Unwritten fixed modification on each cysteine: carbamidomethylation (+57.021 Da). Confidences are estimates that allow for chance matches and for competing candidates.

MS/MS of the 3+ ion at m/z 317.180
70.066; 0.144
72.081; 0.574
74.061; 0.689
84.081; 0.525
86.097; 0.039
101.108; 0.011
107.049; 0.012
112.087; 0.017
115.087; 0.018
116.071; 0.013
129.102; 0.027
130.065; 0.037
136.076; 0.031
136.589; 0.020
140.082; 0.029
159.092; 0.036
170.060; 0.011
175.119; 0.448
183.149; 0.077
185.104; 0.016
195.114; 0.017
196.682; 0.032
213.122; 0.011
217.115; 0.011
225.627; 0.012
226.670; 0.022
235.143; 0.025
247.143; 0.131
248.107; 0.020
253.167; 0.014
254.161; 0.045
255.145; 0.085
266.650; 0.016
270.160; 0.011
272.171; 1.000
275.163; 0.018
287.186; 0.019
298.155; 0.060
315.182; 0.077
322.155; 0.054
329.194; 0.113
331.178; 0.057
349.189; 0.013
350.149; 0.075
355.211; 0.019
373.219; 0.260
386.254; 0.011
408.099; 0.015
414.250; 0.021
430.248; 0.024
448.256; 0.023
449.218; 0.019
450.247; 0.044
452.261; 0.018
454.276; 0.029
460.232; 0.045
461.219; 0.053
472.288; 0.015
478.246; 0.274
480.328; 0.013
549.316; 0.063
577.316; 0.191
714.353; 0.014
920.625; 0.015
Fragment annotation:
272.171,y2
74.061,immonium T
72.081,immonium V
84.081,immonium K-NH3
175.119,y1
478.246,b3
373.219,y3
577.316,b4
70.066,immonium P
255.145,y2-NH3
315.182,b2
350.149,internal WY
549.316,a4
298.155,b2-NH3
322.155,internal WY-CO
461.219,b3-NH3
254.161,y2-H2O
460.232,b3-H2O
450.247,a3
159.092,immonium W
136.076,immonium Y
454.276,y4-H2O
136.589,y2 2+
449.218,internal WYV
287.186,a2
355.211,y3-H2O
112.087,immonium R-NH3
472.288,y4
101.108,a1
Peptide: KWYVTPR - very strong
Elemental formula: C46H68N12O10 | Share of listed intensity explained: 84% | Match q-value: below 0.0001 | Protein: Phosphoribosylformylglycinamidine synthase (SMACR_03769, A0A8S8ZIR4)

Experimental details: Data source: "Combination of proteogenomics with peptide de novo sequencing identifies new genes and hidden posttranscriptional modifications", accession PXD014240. Biological source: Sordaria macrospora. Conditions of this sample: strain: R19027 (wild type); genotype: wild type; genome: PRJNA391581; material: mycelium; time: 7 days; medium: BMM liquid medium; method: trypsin digestion, pH 8. The protein sample was treated with trypsin for digestion.